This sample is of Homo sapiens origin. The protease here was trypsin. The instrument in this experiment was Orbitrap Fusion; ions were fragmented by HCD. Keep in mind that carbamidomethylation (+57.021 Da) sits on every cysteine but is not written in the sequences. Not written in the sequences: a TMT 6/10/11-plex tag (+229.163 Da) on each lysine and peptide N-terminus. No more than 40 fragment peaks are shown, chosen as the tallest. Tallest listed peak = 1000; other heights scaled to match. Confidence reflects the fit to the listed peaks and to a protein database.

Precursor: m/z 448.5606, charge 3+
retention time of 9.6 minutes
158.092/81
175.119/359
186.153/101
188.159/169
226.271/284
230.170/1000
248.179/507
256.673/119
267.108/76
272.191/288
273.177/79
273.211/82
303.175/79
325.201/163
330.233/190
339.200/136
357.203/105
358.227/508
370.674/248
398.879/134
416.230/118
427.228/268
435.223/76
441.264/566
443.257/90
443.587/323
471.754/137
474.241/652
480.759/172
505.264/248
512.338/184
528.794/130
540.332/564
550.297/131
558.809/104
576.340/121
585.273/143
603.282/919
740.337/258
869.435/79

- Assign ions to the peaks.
  230.170 cleaved tag; 603.282 y5; 474.241 y4; 441.264 b2-CH4SO; 540.332 b3-CH4SO; 358.227 b1; 175.119 y1; 427.228 prec-CH4SO(3+); 740.337 y6; 505.264 b2; 370.674 y6(2+); 330.233 a1; 585.273 b8(2+); 576.340 a3; 158.092 y1-NH3; 303.175 y2

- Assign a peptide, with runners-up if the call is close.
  {"QM(+15.99)VHEGNQR": 0.99}